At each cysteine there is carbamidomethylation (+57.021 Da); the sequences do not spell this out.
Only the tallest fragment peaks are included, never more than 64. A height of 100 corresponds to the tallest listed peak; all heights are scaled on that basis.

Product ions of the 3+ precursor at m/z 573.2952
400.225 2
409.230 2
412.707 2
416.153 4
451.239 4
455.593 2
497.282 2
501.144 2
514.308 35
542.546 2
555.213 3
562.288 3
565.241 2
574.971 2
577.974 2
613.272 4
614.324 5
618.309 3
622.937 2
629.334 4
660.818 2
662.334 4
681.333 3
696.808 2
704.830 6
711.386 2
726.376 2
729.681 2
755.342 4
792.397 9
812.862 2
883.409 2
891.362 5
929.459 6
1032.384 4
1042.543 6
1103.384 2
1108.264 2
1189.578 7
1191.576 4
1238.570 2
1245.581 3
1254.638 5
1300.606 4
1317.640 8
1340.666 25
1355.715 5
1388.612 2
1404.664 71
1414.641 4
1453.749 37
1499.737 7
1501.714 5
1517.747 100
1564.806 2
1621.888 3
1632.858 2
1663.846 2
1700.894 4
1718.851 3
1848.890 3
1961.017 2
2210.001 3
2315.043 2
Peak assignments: y4+ at 514.308, y5+ +D at 629.334, y6+ +Y at 792.397, y7+ +H at 929.459, y8+ +L at 1042.543, y9+ +M[Oxidation] at 1189.578, y10+ +Q at 1317.640, y11+ +S at 1404.664, y12+ +L at 1517.747, y3-NH3+ at 400.225, y4-NH3+ at 497.282, y10-NH3+ at 1300.606, y11-CH4SO+ at 1340.666, y12-CH4SO+ at 1453.749, y12-H2O+ at 1499.737, HYD internal at 416.153
Candidates:
1. SLLSQM[Oxidation]LHYDPNKR (high)
Elemental formula: C74H120N22O23S
Theoretical neutral mass: 1716.8617 Da
Share of listed intensity explained: 70%
Backbone bonds with an ion: 9 of 13
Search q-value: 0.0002
From protein: Cyclin-dependent kinase 2 (Cdk2, P97377)
Measured neutral mass: 1716.864 Da

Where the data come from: The material is from Mus musculus. Conditions of this sample: treatment: proximity-dependent biotinylation of Lima1 interactors; extract: anti-biotin antibody enrichment of biotinylated peptides. Digestion was done with trypsin. The measurements were made on timsTOF Pro. Where isotope peaks gave a fragment's charge, it was converted to its singly charged m/z.